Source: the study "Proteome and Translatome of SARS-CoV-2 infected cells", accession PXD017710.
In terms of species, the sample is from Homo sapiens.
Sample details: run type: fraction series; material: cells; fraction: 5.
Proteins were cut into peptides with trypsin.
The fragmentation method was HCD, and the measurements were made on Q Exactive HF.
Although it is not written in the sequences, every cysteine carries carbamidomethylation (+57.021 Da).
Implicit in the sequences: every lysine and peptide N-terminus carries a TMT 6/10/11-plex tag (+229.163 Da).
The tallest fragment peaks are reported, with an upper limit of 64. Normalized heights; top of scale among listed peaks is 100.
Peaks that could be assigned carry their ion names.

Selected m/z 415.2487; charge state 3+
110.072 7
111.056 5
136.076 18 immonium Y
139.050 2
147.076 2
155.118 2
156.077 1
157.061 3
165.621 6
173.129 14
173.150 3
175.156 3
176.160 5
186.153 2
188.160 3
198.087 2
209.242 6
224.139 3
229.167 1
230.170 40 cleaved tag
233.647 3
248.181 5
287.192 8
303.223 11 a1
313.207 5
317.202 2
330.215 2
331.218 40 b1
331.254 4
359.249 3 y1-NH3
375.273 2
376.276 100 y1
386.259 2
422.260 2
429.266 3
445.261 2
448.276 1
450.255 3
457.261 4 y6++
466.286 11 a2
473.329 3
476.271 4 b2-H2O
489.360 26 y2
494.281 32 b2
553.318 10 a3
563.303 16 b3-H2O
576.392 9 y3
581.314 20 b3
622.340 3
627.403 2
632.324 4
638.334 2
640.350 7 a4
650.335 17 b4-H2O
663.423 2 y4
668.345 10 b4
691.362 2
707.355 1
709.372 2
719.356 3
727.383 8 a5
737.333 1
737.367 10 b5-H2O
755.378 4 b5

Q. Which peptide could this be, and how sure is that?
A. TYSSSLK (0.99)

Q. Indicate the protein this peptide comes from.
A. Ladinin-1 (LAD1, O00515), residues 361 to 367.